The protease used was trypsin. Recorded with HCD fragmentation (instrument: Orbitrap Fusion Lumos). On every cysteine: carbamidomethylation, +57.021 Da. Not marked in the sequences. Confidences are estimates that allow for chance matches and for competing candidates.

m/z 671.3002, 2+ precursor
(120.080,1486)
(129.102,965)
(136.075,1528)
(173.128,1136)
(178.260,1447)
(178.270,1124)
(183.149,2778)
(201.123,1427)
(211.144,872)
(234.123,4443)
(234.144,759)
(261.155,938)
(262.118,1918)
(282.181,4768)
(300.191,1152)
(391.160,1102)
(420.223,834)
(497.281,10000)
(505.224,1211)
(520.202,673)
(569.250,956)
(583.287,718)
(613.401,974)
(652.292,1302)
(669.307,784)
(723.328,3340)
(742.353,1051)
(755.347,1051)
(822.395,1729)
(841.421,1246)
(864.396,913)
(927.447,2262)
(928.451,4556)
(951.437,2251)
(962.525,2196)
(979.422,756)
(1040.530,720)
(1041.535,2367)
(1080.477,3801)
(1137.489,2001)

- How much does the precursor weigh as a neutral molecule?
  Subtract 1.00728 from the m/z and multiply the result by 2: 1340.586 Da.

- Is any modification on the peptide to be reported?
  None to report.

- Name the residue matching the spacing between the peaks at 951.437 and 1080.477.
  The gap amounts to 129.040; the matching residue is glutamate (E) at residue mass 129.043.

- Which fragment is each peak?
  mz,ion
261.155,y2 +NK
505.224,y4 +DE
652.292,y5 +F
723.328,y6 +A
822.395,y7 +V
951.437,y8 +E
1080.477,y9 +E
262.118,b2 +NF
391.160,b3 +E
520.202,b4 +E
129.102,y1-H2O
234.123,a2
120.080,immonium F

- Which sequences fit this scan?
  {"NFEEVAFDENK": 0.99}
Probably mixed in: LSVISVEDPPQR (2+), giving b2 201.123, b3 300.191, y4 497.281, y8 927.447, y9 1040.530